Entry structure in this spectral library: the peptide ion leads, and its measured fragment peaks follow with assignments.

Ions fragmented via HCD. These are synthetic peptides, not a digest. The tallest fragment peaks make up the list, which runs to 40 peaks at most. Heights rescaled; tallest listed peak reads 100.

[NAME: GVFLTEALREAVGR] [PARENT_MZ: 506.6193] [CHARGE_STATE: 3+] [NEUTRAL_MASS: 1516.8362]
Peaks
> m/z 110.071 intensiteit 7
> m/z 120.081 intensiteit 98 imm. F
> m/z 129.102 intensiteit 75 a_2
> m/z 130.086 intensiteit 7
> m/z 136.076 intensiteit 11
> m/z 147.113 intensiteit 10
> m/z 157.097 intensiteit 13 b_2
> m/z 158.092 intensiteit 5 y_1-NH3
> m/z 169.133 intensiteit 5
> m/z 173.128 intensiteit 5
> m/z 175.119 intensiteit 22 y_1
> m/z 183.148 intensiteit 6
> m/z 187.144 intensiteit 6 LT-CO internal
> m/z 189.126 intensiteit 5
> m/z 199.180 intensiteit 8
> m/z 200.139 intensiteit 11
> m/z 211.144 intensiteit 5
> m/z 215.139 intensiteit 5 LT internal
> m/z 228.134 intensiteit 25 AVG internal
> m/z 231.097 intensiteit 6 TE internal
> m/z 233.165 intensiteit 25 FL-CO internal
> m/z 259.143 intensiteit 5
> m/z 261.160 intensiteit 10 FL internal
> m/z 279.170 intensiteit 8
> m/z 304.164 intensiteit 8 b_3
> m/z 402.246 intensiteit 7 y_4
> m/z 436.260 intensiteit 20 y_8++
> m/z 500.780 intensiteit 15 y_9++
> m/z 529.289 intensiteit 6
> m/z 531.291 intensiteit 10 y_5
> m/z 551.303 intensiteit 100 y_10++
> m/z 598.841 intensiteit 9 y_11-H2O++
> m/z 607.846 intensiteit 63 y_11++
> m/z 670.365 intensiteit 8 y_6-NH3
> m/z 672.372 intensiteit 8 b_13++
> m/z 681.379 intensiteit 90 y_12++
> m/z 723.417 intensiteit 5
> m/z 783.447 intensiteit 5 y_7-NH3
> m/z 854.483 intensiteit 10 y_8-NH3
> m/z 1084.577 intensiteit 6 y_10-NH3
Assignment confidence: 99%